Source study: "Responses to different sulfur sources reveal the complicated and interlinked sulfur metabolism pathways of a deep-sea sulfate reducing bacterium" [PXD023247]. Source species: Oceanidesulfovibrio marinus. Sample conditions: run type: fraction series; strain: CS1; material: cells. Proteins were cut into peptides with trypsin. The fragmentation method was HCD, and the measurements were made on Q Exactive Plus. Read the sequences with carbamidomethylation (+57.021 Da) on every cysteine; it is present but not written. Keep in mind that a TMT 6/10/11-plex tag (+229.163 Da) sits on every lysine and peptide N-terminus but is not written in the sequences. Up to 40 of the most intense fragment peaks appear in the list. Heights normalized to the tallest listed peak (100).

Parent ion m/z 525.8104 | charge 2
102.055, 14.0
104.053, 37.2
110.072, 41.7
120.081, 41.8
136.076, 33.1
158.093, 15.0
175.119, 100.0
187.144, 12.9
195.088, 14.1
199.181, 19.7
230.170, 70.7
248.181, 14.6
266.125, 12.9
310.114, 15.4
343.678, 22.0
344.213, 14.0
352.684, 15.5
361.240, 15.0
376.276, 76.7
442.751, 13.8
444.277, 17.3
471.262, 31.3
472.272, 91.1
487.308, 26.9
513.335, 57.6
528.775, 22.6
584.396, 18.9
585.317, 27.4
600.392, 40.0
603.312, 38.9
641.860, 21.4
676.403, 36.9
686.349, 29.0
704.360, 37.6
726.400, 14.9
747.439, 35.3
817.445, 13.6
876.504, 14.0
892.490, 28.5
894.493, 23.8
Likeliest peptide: SVALFER, probability 95%
Molecular formula: C45[13C]4H80N11[15N]O13
Monoisotopic mass: 1049.6072 Da
Bonds covered: 3 of 6
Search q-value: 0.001
Species: Oceanidesulfovibrio marinus
Precursor neutral mass: 1049.606 Da
Order not shown by the fragments: S1-A3, F5-E6
Explained peaks: y1+ at 175.119 | intact tag at 230.170 | F immonium at 120.081 | b4+ at 600.392 | b3+ at 487.308 | y1-NH3+ at 158.093 | E immonium at 102.055 | b6+ at 876.504